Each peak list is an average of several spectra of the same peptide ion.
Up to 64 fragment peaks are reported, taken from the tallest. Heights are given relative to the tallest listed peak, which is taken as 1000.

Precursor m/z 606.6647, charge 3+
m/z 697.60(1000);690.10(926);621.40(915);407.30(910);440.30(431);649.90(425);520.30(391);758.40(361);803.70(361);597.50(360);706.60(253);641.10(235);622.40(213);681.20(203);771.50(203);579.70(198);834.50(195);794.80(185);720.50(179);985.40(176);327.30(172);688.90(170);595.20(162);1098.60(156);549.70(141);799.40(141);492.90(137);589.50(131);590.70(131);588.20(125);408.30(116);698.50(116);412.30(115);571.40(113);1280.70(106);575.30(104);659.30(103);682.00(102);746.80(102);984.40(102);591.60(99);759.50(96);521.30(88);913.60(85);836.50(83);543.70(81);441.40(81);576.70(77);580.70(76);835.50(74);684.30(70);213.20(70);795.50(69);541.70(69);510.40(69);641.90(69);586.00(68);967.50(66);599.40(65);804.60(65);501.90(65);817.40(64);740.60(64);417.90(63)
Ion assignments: b14-H2O++ = 697.60, y13++ = 690.10, y5 = 621.40, y3 = 407.30, b4 = 440.30, b13++ = 649.90, y4 = 520.30, y15++ = 803.70, b14++ = 706.60, b13-H2O++ or y12++ = 641.10, y5 13C = 622.40, a7 = 771.50, y7 = 834.50, y6 = 720.50, b3 = 327.30, b11 = 1098.60, b11++ = 549.70, b7 = 799.40, b10++ = 492.90, y3 13C = 408.30, a4 = 412.30, b13-H2O = 1280.70, y4 13C = 521.30, b9 = 913.60, b16++ = 836.50, b4 13C = 441.40, y7 13C = 835.50, b2 = 213.20, y10++ = 510.40, b10-NH3 = 967.50, b12++ = 599.40, y7-NH3 = 817.40, y7++ = 417.90
Match: VLNLPDFGGANVTIPYK, probability 99%
Mods: none
Chemical formula: C85H132N20O24
Calculated monoisotopic mass: 1816.9723 Da
Intensity explained: 69%
Cleavages seen: 11 of 16
Protein: Pentafunctional AROM polypeptide (aro1, Q9P7R0)
Order taken from the database: V1-L2, P5-F7, P15-Y16

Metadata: Taxon: Schizosaccharomyces pombe. Fragmentation type: CID. Low-resolution MS/MS; allow 0.5 m/z on fragment masses.